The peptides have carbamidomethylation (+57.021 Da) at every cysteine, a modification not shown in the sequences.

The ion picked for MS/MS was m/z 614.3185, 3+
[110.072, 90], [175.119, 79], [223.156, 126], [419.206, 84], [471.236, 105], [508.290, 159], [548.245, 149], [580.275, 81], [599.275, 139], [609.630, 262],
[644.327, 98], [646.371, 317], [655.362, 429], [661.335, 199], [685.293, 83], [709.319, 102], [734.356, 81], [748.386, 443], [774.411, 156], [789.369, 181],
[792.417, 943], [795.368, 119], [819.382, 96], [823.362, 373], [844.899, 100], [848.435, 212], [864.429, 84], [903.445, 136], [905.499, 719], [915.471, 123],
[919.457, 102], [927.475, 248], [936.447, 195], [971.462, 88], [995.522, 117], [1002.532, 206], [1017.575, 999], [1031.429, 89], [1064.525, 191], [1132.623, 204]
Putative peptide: HIVDDENILHFYGIR (99%)
Mods: none
Chemical formula: C84H125N23O24
Calculated monoisotopic mass: 1839.9268 Da
Mass error: +3.7 ppm
Matched intensity: 42%
Bond coverage: 8 of 14
Order not shown by the fragments: H1-D5, Y12-I14
Interpreted peaks: 110.072 is immonium H, 175.119 is y1, 223.156 is a2, 508.290 is y4, 580.275 is b5, 655.362 is y5, 709.319 is b6, 792.417 is y6, 795.368 is a7, 823.362 is b7, 905.499 is y7, 936.447 is b8, 1132.623 is y9

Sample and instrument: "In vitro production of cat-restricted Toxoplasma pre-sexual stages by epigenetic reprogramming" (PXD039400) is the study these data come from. Organisms in this study: Homo sapiens and Toxoplasma gondii RH. Experimental condition: strain: RH AP2XII-1 mAID / AP2XI-2 mAID; material: infected human foreskin fibroblast cells; genotype: AP2XII-1 and AP2XI-2 conditional double knockdown (auxin-inducible degron); treatment: indole-3-acetic acid (AP2 depletion); time: 48 h; medium: DMEM with 10% fetal bovine serum. Proteins were proteolysed with trypsin. Spectra from Q Exactive HF.